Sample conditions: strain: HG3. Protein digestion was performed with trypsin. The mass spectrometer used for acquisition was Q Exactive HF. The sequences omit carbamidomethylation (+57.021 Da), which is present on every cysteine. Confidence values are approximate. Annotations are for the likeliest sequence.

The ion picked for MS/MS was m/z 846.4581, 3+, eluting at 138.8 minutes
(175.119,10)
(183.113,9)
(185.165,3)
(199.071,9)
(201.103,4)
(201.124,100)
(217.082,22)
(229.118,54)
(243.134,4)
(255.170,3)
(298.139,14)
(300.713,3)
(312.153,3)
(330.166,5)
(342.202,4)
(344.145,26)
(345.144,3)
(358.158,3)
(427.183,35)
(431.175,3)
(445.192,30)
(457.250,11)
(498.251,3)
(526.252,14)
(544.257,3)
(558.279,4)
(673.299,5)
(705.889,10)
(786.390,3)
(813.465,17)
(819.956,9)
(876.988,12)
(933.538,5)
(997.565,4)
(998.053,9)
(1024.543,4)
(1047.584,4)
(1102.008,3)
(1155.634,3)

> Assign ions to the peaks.
175.119 -> y1, 199.071 -> int DT-H2O, 201.124 -> a2, 217.082 -> int DT, 229.118 -> b2, 243.134 -> int EL, 312.153 -> int LDT-H2O, 330.166 -> int LDT, 342.202 -> int VEL, 344.145 -> b3, 427.183 -> b4-H2O, 445.192 -> b4, 457.250 -> y4, 526.252 -> b5-H2O, 544.257 -> b5, 673.299 -> b6, 705.889 -> y13++, 786.390 -> b7, 813.465 -> y7, 819.956 -> y15++, 997.565 -> y18++, 1024.543 -> y9-NH3

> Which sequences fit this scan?
- DLDTVELILDAQGLLDSIRGPQR [99%]

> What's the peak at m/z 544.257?
m/z: 544.257 | Ion: b5 | Description: the first 5 residues (DLDTV), charge 1+

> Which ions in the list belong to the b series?
b2, b3, b4, b5, b6 and b7.

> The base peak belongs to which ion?
m/z 201.124: a2, the first 2 residues (DL), charge 1+, minus CO.